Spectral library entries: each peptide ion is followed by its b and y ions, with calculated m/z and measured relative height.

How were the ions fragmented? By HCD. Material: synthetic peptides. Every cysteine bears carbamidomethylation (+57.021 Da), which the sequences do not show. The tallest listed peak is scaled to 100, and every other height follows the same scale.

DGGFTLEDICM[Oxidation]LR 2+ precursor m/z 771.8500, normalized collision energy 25
173.056 2 b2
175.119 12 y1
230.077 29 b3
288.203 7 y2
377.146 21 b4
435.238 10 y3
476.715 1 y7++
478.193 29 b5
533.257 4 y8++
583.781 8 y9++
591.277 15 b6
595.269 46 y4
657.315 10 y10++
685.826 2 y11++
708.353 21 y5
714.336 1 y12++
720.320 10 b7
823.380 58 y6
835.347 8 b8
948.431 6 b9
952.423 100 y7
1065.507 58 y8
1166.554 53 y9
1313.623 1 y10
1368.581 1 b12

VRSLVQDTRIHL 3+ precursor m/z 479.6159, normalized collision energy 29
132.102 17 y1
228.650 1 b4++
256.177 3 b2
269.161 10 y2
278.184 2 b5++
320.200 100 y5++
342.214 3 b6++
343.209 2 b3
377.714 2 y6++
382.245 2 y3
399.727 1 b7++
441.743 5 y7++
456.293 32 b4
491.277 3 y8++
528.301 40 b9++
538.346 3 y4
555.361 28 b5
584.844 39 b10++
591.336 3 y10++
639.394 20 y5
653.373 54 b11++
683.420 2 b6
754.421 16 y6
798.447 44 b7
882.479 8 y7

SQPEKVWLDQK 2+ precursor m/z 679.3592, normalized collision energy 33
147.113 14 y1
216.098 74 b2
275.171 37 y2
390.198 18 y3
458.766 3 y7++
503.282 21 y4
523.287 2 y8++
571.814 76 y9++
669.357 12 b6
689.362 57 y5
788.430 35 y6
916.525 26 y7
968.520 3 b8
1045.568 17 y8
1083.547 6 b9
1142.620 100 y9

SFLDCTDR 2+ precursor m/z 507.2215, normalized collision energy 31
175.119 13 y1
235.108 45 b2
276.116 1 y4++
290.146 2 y2
348.192 2 b3
390.171 6 y6++
391.194 6 y3
463.705 1 y7++
551.224 40 y4
666.251 90 y5
779.335 100 y6
926.404 2 y7

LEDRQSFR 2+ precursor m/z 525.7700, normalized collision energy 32
175.119 27 y1
243.134 12 b2
322.187 4 y2
347.193 65 y5++
358.161 1 b3
404.707 100 y6++
409.219 8 y3
469.228 3 y7++
514.262 7 b4
537.278 11 y4
642.321 2 b5
729.353 7 b6
876.421 16 b7

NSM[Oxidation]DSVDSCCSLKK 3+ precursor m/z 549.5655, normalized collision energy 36
147.113 68 y1
202.082 22 b2
275.208 38 y2
349.118 6 b3
388.292 6 y3
398.196 9 y6++
441.712 44 y7++
475.324 31 y4
499.226 38 y8++
548.760 31 y9++
592.276 38 y10++
635.354 45 y5
649.789 31 y11++
795.385 33 y6
882.417 60 y7
997.444 100 y8
1096.513 16 y9
1183.545 10 y10
1298.572 6 y11

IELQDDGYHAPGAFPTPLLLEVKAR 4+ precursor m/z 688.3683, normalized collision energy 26
175.119 2 y1
243.134 100 b2
246.156 3 y2
356.218 12 b3
358.227 3 y6++
374.251 4 y3
412.927 2 y11+++
414.769 4 y7++
473.319 6 y4
484.277 3 b4
519.837 47 y9++
536.241 7 b9++
536.987 12 y15+++
560.666 3 y16+++
570.361 1 y10++
571.759 9 b10++
599.304 2 b5
602.362 15 y5
606.353 2 y17+++
618.887 39 y11++
679.714 6 y19+++
684.315 2 b13++
692.422 9 y12++
714.330 2 b6
715.446 20 y6
718.057 8 y20+++
727.940 1 y13++
756.399 28 y21+++
757.849 5 b14++
799.085 28 y22+++
804.977 50 y15++
828.530 12 y7
836.780 92 y23+++
840.496 7 y16++
856.899 3 b16++
879.794 21 y24+++
909.025 3 y17++
941.614 4 y8
961.968 2 b18++
1038.667 31 y9
1071.474 1 b9
1134.095 5 y21++
1139.715 4 y10
1142.511 3 b10
1236.767 13 y11
1514.691 1 b14

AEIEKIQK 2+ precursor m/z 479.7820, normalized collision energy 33
147.113 58 y1
201.087 100 b2
275.171 27 y2
314.171 9 b3
379.742 33 y6++
388.255 36 y3
443.214 8 b4
444.263 13 y7++
516.350 46 y4
571.309 5 b5
645.393 91 y5
684.393 12 b6
758.477 88 y6
812.451 6 b7
887.520 13 y7

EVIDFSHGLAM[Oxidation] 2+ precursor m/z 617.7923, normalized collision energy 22
166.053 100 y1
229.118 60 b2
237.090 77 y2
342.202 10 b3
407.196 4 y4
447.195 6 y8++
457.229 7 b4
503.737 47 y9++
544.255 8 y5
604.298 7 b5
631.287 31 y6
778.355 33 y7
893.382 96 y8
998.494 41 b9
1006.466 80 y9
1069.531 41 b10

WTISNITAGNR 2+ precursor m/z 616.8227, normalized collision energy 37
175.119 15 y1
288.134 20 b2
289.162 2 y2
346.183 11 y3
417.220 22 y4
518.268 65 y5
631.352 25 y6
745.395 31 y7
832.427 100 y8
945.511 69 y9
1046.559 36 y10

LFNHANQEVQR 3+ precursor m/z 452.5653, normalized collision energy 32
175.119 49 y1
261.160 8 b2
303.178 50 y2
349.174 7 b6++
402.246 100 y3
413.204 3 b7++
491.247 66 y8++
512.262 8 b4
548.268 23 y9++
583.299 11 b5
621.802 34 y10++
659.347 28 y5
697.342 19 b6
773.390 54 y6
825.400 7 b7
844.427 89 y7
954.443 5 b8
981.486 13 y8

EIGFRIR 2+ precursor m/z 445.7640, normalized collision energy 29
175.119 37 y1
243.134 18 b2
288.203 12 y2
296.190 2 y4++
324.701 13 y5++
381.243 100 y6++
591.373 2 y4
603.325 15 b5
648.394 30 y5
716.409 9 b6
761.478 5 y6